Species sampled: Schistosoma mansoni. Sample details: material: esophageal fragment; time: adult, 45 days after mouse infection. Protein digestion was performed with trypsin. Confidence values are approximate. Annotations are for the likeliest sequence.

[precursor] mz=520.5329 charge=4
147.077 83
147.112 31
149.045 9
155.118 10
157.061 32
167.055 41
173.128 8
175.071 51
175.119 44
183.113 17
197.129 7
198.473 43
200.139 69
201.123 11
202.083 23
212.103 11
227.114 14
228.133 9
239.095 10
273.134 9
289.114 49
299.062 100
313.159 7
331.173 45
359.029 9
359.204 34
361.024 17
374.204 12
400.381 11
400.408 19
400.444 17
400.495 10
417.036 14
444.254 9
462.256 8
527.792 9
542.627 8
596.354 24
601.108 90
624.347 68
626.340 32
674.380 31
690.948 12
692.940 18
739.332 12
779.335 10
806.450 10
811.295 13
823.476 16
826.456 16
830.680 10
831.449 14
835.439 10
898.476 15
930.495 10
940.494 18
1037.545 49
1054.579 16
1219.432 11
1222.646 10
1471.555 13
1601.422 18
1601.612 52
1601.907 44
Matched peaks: 175.119 is y1+, 359.204 is y3+, 1054.579 is y9+, 527.792 is y9++, 674.380 is y12++, 175.071 is b2+, 289.114 is b3+, 626.340 is y5-NH3+, 826.456 is y7-NH3+, 940.494 is y8-NH3+, 1037.545 is y9-NH3+, 157.061 is b2-H2O+, 147.077 is a2+, 331.173 is int(SSR), 444.254 is int(ISSR)
Proposed sequence: SSNISSRPPVPNSLQRPSR 0.90
PTMs: none | Elemental formula: C86H147N31O29 | Calculated monoisotopic mass: 2078.0981 Da | Precursor mass error: +2.1 ppm | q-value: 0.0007 | From protein: Protein phosphatase 1 binding protein, putative (A0A3Q0KQ98) | Measured neutral mass: 2078.102 Da | Stretches of unproven order: I4-R7, P8-V10, P11-R16, P17-S18